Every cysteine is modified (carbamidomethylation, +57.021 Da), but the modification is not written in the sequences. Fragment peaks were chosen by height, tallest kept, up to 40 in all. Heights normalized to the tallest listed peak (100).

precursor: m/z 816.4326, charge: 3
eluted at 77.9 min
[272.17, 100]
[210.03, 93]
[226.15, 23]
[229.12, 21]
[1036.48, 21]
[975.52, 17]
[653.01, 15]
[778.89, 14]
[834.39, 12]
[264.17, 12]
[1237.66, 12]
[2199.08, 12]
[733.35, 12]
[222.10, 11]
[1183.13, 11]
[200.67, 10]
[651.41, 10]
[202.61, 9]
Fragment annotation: 272.17 y2 | 226.15 int(PK) | 229.12 b2 | 1036.48 y10 | 975.52 y19^2 | 778.89 y15^2 | 834.39 y8 | 733.35 y7
Candidates:
1) VETPAPAPKPPQVVTTTTTGSDPR (confidence 0.90)
Formula: C106H175N29O37 | Theoretical neutral mass: 2446.2704 Da | Intensity explained: 53% | Backbone bonds with an ion: 7 of 23 | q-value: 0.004 | Cleavage: one end was not made by the enzyme | Residues the ladder does not order: V1-E2, T3-A5, P6-K9, P10-V14, T18-D22, P23-R24

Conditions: Species in the dataset: Leishmania tarentolae and Trypanosoma cruzi cruzi. The peptides come from proteins digested with trypsin. What were the spectra measured on? Q Exactive.